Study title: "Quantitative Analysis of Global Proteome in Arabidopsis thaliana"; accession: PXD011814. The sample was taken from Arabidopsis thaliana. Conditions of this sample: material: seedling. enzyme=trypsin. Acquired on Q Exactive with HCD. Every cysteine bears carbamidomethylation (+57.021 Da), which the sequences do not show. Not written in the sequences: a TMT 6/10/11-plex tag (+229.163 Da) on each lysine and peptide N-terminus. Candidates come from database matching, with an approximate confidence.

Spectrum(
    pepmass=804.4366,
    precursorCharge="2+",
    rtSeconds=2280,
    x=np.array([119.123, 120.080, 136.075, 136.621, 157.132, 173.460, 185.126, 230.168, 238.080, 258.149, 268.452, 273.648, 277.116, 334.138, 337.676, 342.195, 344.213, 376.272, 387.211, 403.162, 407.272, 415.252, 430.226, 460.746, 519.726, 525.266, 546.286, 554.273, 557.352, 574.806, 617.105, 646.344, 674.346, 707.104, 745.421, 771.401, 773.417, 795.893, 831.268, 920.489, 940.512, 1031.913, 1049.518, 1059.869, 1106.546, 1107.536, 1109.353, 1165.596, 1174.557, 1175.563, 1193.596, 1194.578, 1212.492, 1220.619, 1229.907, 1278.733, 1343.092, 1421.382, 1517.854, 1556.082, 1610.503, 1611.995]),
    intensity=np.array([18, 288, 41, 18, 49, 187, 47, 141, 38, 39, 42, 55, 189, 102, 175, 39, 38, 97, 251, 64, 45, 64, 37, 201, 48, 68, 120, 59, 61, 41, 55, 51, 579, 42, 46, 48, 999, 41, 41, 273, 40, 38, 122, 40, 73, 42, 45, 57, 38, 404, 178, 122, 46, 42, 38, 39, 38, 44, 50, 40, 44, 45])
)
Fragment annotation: 344.213 = b1; 415.252 = b2; 546.286 = b3; 674.346 = b4; 773.417 = b5; 920.489 = b6; 1049.518 = b7; 1106.546 = b8; 1193.596 = b9; 1175.563 = b9-H2O; 745.421 = a5; 157.132 = int LA-CO; 185.126 = int LA; 277.116 = int FE; 334.138 = int FEG; 120.080 = imm. F; 230.168 = intact tag
Proposed sequence: NAMQVFEGSLALV (0.99)
Chemical formula: C69[13C]4H119N16[15N]O21S
Calculated monoisotopic mass: 1606.8592 Da
Precursor error: -0.3 ppm
Matched intensity: 57%
Precursor neutral mass: 1606.859 Da